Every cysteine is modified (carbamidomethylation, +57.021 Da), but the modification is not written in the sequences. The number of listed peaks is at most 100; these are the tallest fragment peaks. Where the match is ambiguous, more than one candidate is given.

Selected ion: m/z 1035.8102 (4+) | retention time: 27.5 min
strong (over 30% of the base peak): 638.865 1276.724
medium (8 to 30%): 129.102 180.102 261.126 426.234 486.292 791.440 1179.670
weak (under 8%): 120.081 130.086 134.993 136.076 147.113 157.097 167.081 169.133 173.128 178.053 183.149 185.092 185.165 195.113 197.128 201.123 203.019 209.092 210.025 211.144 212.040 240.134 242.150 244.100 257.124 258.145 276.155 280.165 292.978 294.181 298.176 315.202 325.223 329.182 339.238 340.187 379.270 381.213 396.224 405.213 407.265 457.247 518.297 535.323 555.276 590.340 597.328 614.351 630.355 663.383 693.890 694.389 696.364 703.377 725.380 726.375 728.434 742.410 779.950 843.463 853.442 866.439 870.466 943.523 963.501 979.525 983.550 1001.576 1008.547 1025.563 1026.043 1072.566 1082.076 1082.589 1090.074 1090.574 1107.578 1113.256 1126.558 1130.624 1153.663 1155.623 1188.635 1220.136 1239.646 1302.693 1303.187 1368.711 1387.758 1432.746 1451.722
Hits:
  IM[Oxidation]PVKQSYYLQTQDPIKLFEPSLQPPVIQQQPLEK, very high
Formula: C191H303N45O55S; Theoretical neutral mass: 4139.2017 Da; Mass error: +2.4 ppm; Matched intensity: 72%; Bonds covered: 17 of 34; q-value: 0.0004; Neutral mass: 4139.212 Da; Order not shown by the fragments: I1-M2, P3-V4, K5-Y8, Q11-L18, F19-E20, P21-L23, P26-V27, P32-L33
What each peak is: 120.081 = immonium F; 129.102 = y1-H2O; 130.086 = y1-NH3; 136.076 = immonium Y; 147.113 = y1; 157.097 = int(PS-CO); 167.081 = int(PS-H2O); 173.128 = int(SL-CO); 183.149 = int(PI-CO); 185.092 = int(PS); 195.113 = int(PP); 197.128 = b2-CH4SO; 201.123 = int(SL); 211.144 = int(PI); 242.150 = int(LQ); 257.124 = int(QQ); 258.145 = y2-H2O; 261.126 = b2; 276.155 = y2; 280.165 = int(PSL-H2O); 294.181 = b3-CH4SO; 298.176 = int(PSL); 325.223 = int(PVK); 329.182 = int(SLQ); 339.238 = int(PIK); 340.187 = int(PLE); 405.213 = int(YLQ); 407.265 = int(PPVI); 426.234 = int(PSLQ); 457.247 = b4; 486.292 = y4; 518.297 = int(KLFE); 535.323 = int(PPVIQ); 590.340 = y10++; 597.328 = y5-NH3; 614.351 = y5; 630.355 = y11-NH3++; 638.865 = y11++; 663.383 = int(PPVIQQ); 693.890 = y12-H2O++; 694.389 = int(PVIQQQ); 703.377 = int(PVKQSY); 725.380 = y6-NH3; 728.434 = int(PIKLFE); 742.410 = y6; 853.442 = y7-NH3; 870.466 = y7; 963.501 = b8; 983.550 = y8; 1082.076 = b18++; 1126.558 = b9; 1179.670 = y10; 1220.136 = b20++; 1239.646 = b10; 1276.724 = y11; 1368.711 = b23++; 1387.758 = y12-NH3; 1432.746 = b24++; 1451.722 = b12-NH3

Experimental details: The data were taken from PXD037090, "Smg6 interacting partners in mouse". The sample is from Mus musculus. Experimental condition: material: testis lysate; treatment: immunoprecipitation with anti-SMG7. Protein digestion was performed with trypsin. Instrument = LTQ Orbitrap Elite; fragmentation = HCD.